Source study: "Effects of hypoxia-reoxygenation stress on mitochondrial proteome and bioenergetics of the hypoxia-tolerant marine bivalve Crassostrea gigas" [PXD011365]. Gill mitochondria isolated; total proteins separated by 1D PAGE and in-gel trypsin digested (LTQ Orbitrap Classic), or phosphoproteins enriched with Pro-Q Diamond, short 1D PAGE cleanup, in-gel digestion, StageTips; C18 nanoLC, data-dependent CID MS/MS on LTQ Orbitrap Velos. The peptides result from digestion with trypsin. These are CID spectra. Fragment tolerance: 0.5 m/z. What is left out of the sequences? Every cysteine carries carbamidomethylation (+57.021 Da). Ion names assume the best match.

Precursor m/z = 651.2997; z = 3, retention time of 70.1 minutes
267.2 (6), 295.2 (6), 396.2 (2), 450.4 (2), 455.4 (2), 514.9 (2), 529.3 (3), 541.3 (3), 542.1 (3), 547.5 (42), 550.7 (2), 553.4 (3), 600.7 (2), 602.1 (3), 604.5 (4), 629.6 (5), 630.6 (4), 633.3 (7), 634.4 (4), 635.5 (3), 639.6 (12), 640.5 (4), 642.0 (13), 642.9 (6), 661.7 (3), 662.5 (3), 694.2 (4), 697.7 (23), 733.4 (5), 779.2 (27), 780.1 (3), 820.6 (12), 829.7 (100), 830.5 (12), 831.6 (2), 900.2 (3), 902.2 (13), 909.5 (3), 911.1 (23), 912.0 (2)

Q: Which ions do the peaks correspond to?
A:
ion	m/z
a2+	267.2
b2+	295.2
b3+	396.2
y3+	450.4
b4-H2O+	541.3
y14-H2O+++ or y4-H2O+	547.5
y10++	604.5
y12++	697.7
y13++	779.2
y14-H2O++	820.6
y14++	829.7
y15-H2O++	902.2
y7+	909.5
y15++	911.1

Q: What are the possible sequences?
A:
- MYTYADQAVSKEDFQR (99%)

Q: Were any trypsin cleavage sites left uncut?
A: The enzyme failed to cut after K11, giving a count of 1.

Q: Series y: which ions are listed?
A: y3, y7, y10, y12, y13, y14 and y15.